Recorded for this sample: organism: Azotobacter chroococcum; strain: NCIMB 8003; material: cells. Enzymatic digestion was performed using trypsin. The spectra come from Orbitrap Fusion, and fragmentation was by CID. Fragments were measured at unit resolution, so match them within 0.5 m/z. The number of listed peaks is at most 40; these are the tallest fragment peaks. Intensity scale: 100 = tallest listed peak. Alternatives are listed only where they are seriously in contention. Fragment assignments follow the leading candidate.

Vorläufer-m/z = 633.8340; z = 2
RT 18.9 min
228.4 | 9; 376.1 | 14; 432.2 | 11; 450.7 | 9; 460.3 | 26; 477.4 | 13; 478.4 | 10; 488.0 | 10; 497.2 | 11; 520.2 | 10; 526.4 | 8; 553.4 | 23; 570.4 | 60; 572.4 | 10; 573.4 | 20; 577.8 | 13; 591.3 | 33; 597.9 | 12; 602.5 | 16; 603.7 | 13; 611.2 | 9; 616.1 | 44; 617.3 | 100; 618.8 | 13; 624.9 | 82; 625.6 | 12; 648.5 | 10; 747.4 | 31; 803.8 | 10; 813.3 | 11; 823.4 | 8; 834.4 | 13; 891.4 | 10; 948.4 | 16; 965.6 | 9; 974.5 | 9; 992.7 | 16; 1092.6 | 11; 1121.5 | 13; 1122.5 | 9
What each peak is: prec-H2O++ 624.9, y6+ 591.3, b6+ 747.4, y6-H2O+ 573.4, y3+ 376.1, b7+ 834.4, a10+ 1092.6, y5+ 520.2, b8+ 891.4, b9-H2O+ 974.5
Peptide: LNREYASGTQK, near certain
Formula: C53H87N17O19 | Monoisotopic mass: 1265.6364 Da | Mass error: +13.4 ppm | Bonds covered: 4 of 10 | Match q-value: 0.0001 | Observed mass: 1265.653 Da